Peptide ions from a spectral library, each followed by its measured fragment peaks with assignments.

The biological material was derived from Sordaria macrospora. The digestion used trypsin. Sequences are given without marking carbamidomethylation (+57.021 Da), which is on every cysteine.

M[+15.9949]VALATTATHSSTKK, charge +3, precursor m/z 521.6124
110.07=6 (imm H);
110.10=3;
127.09=6;
129.10=27 (y1-H2O+);
130.09=12 (y1-NH3+);
147.11=16 (y1+);
148.04=3;
155.12=29;
157.13=22 (internal-AL-CO);
173.09=6 (internal-AT);
183.11=5 (b2-CH4SO+);
185.13=22 (internal-AL);
219.12=100 (a2+);
226.12=7;
247.11=35 (b2+);
254.15=7 (b3-CH4SO+);
256.13=5;
256.17=6 (internal-ALA);
294.18=7;
318.15=30 (b3+);
463.29=4 (y4+);
531.28=14 (y10++);
541.27=2;
550.32=16 (y5+);
623.34=10 (y12++);
658.86=21 (y13++);
687.38=16 (y6+);
713.38=6;
788.42=22 (y7+);
814.40=3;
859.46=27 (y8+);
915.45=6;
942.50=2 (y9-H2O+);
960.51=24 (y9+);
986.49=8;
1061.56=23 (y10+);
1062.54=5;
1114.58=12 (y11-H2O+);
1132.59=51 (y11+);
1142.58=3
Match confidence: confident, 99%

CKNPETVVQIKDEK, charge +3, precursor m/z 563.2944
129.10=100 (y1-H2O+);
130.09=12 (y1-NH3+);
133.04=14 (a1+);
136.08=11;
147.11=16 (y1+);
173.13=10;
203.10=10;
227.10=11 (internal-PE);
228.13=13 (internal-VQ);
240.13=10;
258.15=48 (y2-H2O+);
271.12=14 (b2-H2O+);
272.10=14 (b2-NH3+);
276.16=37 (y2+);
289.13=21 (b2+);
301.14=8;
356.66=9 (b6-H2O++);
391.18=22 (y3+);
403.17=34 (b3+);
468.24=10;
519.28=26 (y4+);
584.34=10;
629.27=10 (b5+);
632.36=34 (y5+);
643.35=12 (y11++);
664.34=13;
706.86=8 (b12++);
712.31=20 (b6-H2O+);
730.32=30 (b6+);
742.41=15 (y6-H2O+);
743.39=29 (y6-NH3+);
760.42=40 (y6+);
811.37=11 (b7-H2O+);
829.39=35 (b7+);
859.49=65 (y7+);
928.45=10 (b8+);
958.56=15 (y8+);
1010.54=10;
1059.60=24 (y9+);
1124.59=10
Match confidence: confident, 99%

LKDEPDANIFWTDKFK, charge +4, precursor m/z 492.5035
136.07=8;
147.11=11 (y1+);
159.09=30 (imm W);
175.09=14;
183.11=5;
186.09=15 (internal-AN);
187.14=17;
200.14=25 (internal-NI-CO);
213.09=15 (internal-PD);
217.08=6 (internal-TD);
226.12=7;
228.13=7 (internal-NI);
233.16=11;
242.19=6 (b2+);
244.13=11 (internal-KD);
245.08=5 (internal-DE);
254.15=6;
294.18=14 (y2+);
306.16=10 (internal-FW-CO);
334.15=8 (internal-FW);
345.18=7 (internal-TDK);
373.17=5 (internal-KDE);
385.70=6;
398.77=11;
401.17=15;
422.28=15 (y3+);
537.30=11 (y4+);
585.24=10;
586.39=7;
638.35=63 (y5+);
678.33=10;
698.34=34 (b6+);
758.42=6;
769.40=15;
796.53=8;
807.40=11 (y6-NH3+);
824.43=78 (y6+);
871.54=11;
883.42=11 (b8+);
971.49=100 (y7+)
Match confidence: confident, 99%